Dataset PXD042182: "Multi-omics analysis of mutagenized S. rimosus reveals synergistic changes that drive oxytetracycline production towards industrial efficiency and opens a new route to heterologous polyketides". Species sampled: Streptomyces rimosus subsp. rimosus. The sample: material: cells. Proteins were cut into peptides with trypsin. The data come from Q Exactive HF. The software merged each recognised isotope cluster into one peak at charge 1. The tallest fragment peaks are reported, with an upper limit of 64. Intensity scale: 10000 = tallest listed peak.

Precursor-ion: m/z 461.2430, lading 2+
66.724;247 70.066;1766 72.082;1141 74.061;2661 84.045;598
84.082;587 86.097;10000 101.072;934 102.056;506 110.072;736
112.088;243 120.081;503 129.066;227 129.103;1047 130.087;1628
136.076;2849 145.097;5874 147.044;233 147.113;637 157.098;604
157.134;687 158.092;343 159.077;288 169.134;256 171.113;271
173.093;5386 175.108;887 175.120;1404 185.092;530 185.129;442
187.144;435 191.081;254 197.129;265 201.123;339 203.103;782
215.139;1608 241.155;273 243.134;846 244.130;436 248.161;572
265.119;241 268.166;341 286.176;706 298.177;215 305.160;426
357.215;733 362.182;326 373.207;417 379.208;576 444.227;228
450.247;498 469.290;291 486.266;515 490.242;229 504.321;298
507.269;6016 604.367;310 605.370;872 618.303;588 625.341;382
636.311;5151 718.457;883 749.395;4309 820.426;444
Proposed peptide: TALEGAGFR
ID confidence: confident
Other contenders: -
Bond coverage: 7 of 8 | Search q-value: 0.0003 | Protein match: LL-diaminopimelate aminotransferase (dapL1, A0ABY3YSN7) | Protein positions: 286-294 | Protein's organism: Streptomyces rimosus | Measured neutral mass: 920.471 Da | Residues the ladder does not order: G7-F8
Fragment matches:
74.06 a1
84.05 imm. E-H2O
86.10 imm. L/I
101.07 int(GA-CO)
102.06 imm. E
112.09 imm. R-NH3
120.08 imm. F
129.07 int(GA)
145.10 a2
157.13 int(AL-CO)
158.09 y1-NH3
173.09 b2
175.12 y1
185.13 int(AL)
215.14 int(LE-CO)
243.13 int(LE)
268.17 b3-H2O
286.18 b3
305.16 y2-NH3
362.18 y3-NH3
379.21 y3
450.25 y4
490.24 y5-NH3
507.27 y5
618.30 y6-H2O
636.31 y6
749.40 y7
820.43 y8